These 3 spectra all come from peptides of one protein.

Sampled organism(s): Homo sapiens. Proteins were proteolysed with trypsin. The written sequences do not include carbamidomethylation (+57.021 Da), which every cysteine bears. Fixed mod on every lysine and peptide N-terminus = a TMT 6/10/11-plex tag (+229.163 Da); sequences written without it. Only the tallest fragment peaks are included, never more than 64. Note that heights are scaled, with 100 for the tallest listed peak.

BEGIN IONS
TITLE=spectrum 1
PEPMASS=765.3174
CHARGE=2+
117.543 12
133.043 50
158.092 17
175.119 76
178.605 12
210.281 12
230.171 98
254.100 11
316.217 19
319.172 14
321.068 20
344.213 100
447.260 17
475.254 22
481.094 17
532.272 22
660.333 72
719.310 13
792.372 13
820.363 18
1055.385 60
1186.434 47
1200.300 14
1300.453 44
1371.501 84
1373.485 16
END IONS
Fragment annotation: 175.119 = y1+, 319.172 = y3+, 1055.385 = y9+, 344.213 = b1+, 475.254 = b2+, 532.272 = b3+, 660.333 = b4+, 820.363 = b5+, 158.092 = y1-NH3+, 316.217 = a1+, 447.260 = a2+, 792.372 = a5+, 321.068 = int(CC), 133.043 = imm. C(cam), 230.171 = whole tag
Candidates:
1. NMGQCCCAGSR	99%

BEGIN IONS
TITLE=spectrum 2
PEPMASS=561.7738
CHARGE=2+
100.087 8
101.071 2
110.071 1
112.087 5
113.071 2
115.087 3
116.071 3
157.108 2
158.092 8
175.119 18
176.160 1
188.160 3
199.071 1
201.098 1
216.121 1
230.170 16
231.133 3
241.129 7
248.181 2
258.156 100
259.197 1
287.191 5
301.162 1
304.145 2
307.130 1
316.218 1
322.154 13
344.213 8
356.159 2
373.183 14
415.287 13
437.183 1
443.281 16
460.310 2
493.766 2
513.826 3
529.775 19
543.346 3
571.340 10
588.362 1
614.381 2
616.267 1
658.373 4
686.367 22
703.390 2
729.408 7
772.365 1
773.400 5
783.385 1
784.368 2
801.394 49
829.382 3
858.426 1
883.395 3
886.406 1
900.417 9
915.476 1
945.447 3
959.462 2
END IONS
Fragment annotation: 175.119 = y1+, 322.154 = y2+, 437.183 = y3+, 287.191 = b1+, 344.213 = b2+, 443.281 = b3+, 571.340 = b4+, 686.367 = b5+, 801.394 = b6+, 157.108 = y1-H2O+, 158.092 = y1-NH3+, 258.156 = y2-CH4SO+, 304.145 = y2-H2O+, 373.183 = y3-CH4SO+, 616.267 = y5-CH4SO+, 783.385 = b6-H2O+, 784.368 = b6-NH3+, 259.197 = a1+, 316.218 = a2+, 415.287 = a3+, 543.346 = a4+, 658.373 = a5+, 773.400 = a6+, 529.775 = p-CH4SO++, 101.071 = imm. Q, 112.087 = imm. R-NH3, 230.170 = whole tag
Candidates:
1. GGVQDDM(+15.99)R	99%

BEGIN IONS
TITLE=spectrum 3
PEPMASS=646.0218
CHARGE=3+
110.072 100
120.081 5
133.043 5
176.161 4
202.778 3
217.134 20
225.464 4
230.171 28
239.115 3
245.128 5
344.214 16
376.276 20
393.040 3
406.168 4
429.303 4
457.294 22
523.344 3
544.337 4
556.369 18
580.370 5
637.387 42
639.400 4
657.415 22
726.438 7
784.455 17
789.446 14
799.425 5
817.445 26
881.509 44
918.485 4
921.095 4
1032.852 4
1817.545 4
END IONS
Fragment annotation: 376.276 = y1+, 523.344 = y2+, 580.370 = y3+, 637.387 = y4+, 784.455 = y5+, 881.509 = y6+, 344.214 = b1+, 457.294 = b2+, 556.369 = b3+, 657.415 = b4+, 817.445 = b5+, 639.400 = b4-H2O+, 429.303 = a2+, 789.446 = a5+, 217.134 = int(PF-CO), 239.115 = int(HT), 245.128 = int(PF), 110.072 = imm. H, 120.081 = imm. F, 133.043 = imm. C(cam), 230.171 = whole tag
Candidates:
1. NIVTCHTPFGGFK	99%

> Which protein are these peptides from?
Aldehyde dehydrogenase X, mitochondrial (ALDH1B1, P30837).

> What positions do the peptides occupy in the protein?
NMGQCCCAGSR (314-324), GGVQDDMR (404-411), NIVTCHTPFGGFK (474-486).

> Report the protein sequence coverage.
32 of its 517 residues (6%).